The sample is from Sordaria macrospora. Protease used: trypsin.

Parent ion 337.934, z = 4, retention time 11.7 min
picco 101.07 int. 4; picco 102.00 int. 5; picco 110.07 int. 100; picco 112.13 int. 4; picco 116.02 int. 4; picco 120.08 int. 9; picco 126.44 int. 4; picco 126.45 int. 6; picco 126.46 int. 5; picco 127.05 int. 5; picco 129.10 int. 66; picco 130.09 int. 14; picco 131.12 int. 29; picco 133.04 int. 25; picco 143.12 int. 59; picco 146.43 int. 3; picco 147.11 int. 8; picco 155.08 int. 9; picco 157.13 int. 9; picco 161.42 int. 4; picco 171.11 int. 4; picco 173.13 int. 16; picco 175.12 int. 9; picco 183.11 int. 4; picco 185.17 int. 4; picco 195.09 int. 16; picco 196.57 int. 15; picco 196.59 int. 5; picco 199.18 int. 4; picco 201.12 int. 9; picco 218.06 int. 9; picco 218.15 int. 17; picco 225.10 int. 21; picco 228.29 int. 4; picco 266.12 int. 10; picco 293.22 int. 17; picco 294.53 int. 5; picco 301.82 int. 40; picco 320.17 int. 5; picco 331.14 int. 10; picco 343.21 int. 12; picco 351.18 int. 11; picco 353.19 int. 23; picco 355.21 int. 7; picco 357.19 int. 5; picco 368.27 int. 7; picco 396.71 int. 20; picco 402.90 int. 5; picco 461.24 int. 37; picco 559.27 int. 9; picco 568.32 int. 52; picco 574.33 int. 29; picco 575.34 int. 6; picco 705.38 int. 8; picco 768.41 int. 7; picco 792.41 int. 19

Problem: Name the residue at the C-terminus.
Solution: Lysine [K].

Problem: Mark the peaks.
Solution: {"Imm-H": 110.07, "y1-H2O": 129.10, "y1-NH3": 130.09, "Imm-C(cam)": 133.04, "y1": 147.11, "y2-NH3": 201.12, "y2": 218.15, "b3": 331.14, "HGGV internal": 351.18, "y7^2": 353.19, "y3": 355.21, "y8^2": 396.71, "y6": 568.32, "y7": 705.38, "y8": 792.41}

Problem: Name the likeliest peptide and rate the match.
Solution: {"LC(cam)GLISHGGVHAK": "firm, 99%"}